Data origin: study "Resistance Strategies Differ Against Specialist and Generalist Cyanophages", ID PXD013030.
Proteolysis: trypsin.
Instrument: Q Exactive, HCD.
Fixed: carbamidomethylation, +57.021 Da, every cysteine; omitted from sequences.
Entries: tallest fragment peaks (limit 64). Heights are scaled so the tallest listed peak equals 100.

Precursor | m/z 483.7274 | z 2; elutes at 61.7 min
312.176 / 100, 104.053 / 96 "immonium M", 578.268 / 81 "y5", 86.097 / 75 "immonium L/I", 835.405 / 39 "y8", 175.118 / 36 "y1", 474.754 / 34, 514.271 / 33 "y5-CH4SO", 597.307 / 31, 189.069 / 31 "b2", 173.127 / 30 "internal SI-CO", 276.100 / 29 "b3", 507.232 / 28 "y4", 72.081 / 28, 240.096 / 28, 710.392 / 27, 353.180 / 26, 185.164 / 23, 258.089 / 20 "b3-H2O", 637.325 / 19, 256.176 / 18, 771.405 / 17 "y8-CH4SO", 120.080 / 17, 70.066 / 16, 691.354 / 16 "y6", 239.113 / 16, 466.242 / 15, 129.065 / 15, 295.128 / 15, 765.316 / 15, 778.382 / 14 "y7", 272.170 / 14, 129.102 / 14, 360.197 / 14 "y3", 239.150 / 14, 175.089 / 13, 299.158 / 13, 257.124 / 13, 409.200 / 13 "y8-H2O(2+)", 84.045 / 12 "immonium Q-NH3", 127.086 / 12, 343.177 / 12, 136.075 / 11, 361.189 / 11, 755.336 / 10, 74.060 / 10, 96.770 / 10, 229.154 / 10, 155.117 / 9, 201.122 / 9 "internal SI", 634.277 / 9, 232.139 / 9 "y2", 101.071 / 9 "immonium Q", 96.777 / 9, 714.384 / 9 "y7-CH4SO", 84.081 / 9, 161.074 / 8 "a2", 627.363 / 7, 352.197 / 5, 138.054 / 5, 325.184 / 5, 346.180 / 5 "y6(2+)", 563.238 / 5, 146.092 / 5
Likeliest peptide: MGSIAM[Oxidation]QGR [secure]
Mods: oxidation on M6; Chemical formula: C37H67N13O13S2; Monoisotopic mass: 965.4423 Da; Precursor error: -2.1 ppm; Explained intensity: 48%; Bonds covered: 8 of 8; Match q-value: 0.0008